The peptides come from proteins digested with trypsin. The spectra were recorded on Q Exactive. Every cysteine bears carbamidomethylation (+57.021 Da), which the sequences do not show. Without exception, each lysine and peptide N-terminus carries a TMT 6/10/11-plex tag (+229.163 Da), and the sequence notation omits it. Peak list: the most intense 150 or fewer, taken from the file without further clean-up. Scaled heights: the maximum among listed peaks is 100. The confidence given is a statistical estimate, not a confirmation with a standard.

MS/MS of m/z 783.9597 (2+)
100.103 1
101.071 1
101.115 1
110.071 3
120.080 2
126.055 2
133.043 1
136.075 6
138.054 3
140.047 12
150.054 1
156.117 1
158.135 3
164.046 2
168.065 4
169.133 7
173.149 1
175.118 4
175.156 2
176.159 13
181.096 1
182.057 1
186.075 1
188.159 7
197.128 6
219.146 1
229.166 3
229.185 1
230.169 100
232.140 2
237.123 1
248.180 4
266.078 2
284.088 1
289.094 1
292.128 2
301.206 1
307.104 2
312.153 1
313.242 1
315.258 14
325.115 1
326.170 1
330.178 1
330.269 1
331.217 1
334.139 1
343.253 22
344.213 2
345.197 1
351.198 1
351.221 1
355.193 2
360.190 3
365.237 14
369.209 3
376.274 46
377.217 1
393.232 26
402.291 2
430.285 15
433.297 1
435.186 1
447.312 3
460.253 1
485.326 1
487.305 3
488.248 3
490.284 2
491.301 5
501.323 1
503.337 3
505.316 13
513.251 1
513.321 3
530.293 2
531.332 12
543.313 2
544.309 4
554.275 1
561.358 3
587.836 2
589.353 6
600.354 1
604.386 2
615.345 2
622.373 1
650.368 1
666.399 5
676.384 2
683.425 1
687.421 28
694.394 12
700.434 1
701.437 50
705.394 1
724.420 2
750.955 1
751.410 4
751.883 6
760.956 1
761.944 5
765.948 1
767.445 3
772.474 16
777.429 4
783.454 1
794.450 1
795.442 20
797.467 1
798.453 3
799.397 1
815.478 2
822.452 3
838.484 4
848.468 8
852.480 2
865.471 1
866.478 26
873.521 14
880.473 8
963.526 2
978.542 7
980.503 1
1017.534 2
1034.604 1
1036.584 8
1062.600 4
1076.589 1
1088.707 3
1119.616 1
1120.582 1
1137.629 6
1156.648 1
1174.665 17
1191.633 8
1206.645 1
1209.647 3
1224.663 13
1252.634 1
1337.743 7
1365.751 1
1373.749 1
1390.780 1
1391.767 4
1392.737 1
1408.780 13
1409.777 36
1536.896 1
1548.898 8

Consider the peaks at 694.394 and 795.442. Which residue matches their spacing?
The distance between the peaks is 101.048, which fits the residue mass of threonine (T), 101.048.

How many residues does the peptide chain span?
Peptide length = 10 residues.

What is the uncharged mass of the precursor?
Applying (m/z − 1.00728) × 2 yields 1565.905 Da.

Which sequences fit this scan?
LSTYTAPVEK
Assignment confidence: confident

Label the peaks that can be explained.
230.169 → cleaved tag
701.437 → y4
376.274 → y1
866.478 → b6
343.253 → b1
795.442 → b5
772.474 → y5
430.285 → b2
315.258 → a1
873.521 → y6
1224.663 → y9
505.316 → y2
694.394 → b4
531.332 → b3
1036.584 → y7
1191.633 → b9
848.468 → b6-H2O
169.133 → int PV-CO
1137.629 → y8
197.128 → int PV
136.075 → imm(Y)
666.399 → a4
838.484 → a6
1062.600 → b8
777.429 → b5-H2O
487.305 → y2-H2O
503.337 → a3
767.445 → a5
513.321 → b3-H2O
369.209 → int TAPV
402.291 → a2
676.384 → b4-H2O
604.386 → y3
963.526 → b7
1034.604 → a8
326.170 → int PVE
683.425 → y4-H2O
1206.645 → y9-H2O
1119.616 → y8-H2O

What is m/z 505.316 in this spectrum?
The ion y2 accounts for m/z 505.316: the last 2 residues (EK), charge 1+.